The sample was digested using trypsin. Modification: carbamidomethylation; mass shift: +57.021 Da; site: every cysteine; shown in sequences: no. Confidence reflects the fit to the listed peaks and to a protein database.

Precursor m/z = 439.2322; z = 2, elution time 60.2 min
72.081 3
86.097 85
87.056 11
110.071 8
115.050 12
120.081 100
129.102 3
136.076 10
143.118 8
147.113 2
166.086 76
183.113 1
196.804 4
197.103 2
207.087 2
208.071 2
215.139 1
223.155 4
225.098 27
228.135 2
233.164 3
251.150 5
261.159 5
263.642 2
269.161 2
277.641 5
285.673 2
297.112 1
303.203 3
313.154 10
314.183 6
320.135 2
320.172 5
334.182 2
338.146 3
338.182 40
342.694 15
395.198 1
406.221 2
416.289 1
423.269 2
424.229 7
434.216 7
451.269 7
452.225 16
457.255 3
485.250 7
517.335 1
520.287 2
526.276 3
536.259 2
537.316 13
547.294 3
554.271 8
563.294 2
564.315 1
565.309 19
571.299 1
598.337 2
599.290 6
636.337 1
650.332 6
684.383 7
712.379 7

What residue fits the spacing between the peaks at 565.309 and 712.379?
Subtraction gives 147.070, which matches the residue mass of phenylalanine (F) (147.068).

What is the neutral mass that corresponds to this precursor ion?
The calculation (m/z − 1.00728) × 2 returns 876.450 Da.

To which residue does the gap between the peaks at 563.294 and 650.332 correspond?
The gap equals 87.038 and corresponds to serine (S), which has a residue mass of 87.032.

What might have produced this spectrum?
GGLSHIFF, probability 0.98

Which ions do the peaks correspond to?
[(120.08, "imm(F)"), (86.10, "imm(L/I)"), (166.09, "y1"), (338.18, "internal-LSH"), (225.10, "internal-SH"), (565.31, "b6"), (452.23, "b5"), (537.32, "a6"), (115.05, "b2"), (87.06, "a2"), (313.15, "y2"), (110.07, "imm(H)"), (434.22, "b5-H2O"), (451.27, "internal-LSHI"), (712.38, "b7"), (684.38, "a7"), (485.25, "internal-SHIF"), (424.23, "a5"), (650.33, "y5"), (320.17, "internal-LSH-H2O"), (251.15, "internal-HI"), (261.16, "internal-IF"), (223.16, "internal-HI-CO"), (233.16, "internal-IF-CO"), (547.29, "b6-H2O"), (563.29, "y4"), (207.09, "internal-SH-H2O"), (197.10, "internal-SH-CO"), (228.14, "b3")]

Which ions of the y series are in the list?
y1, y2, y4 and y5.

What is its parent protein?
Uncharacterized protein (SMACR_03978, A0A8S9A0S3), residues 350 to 357.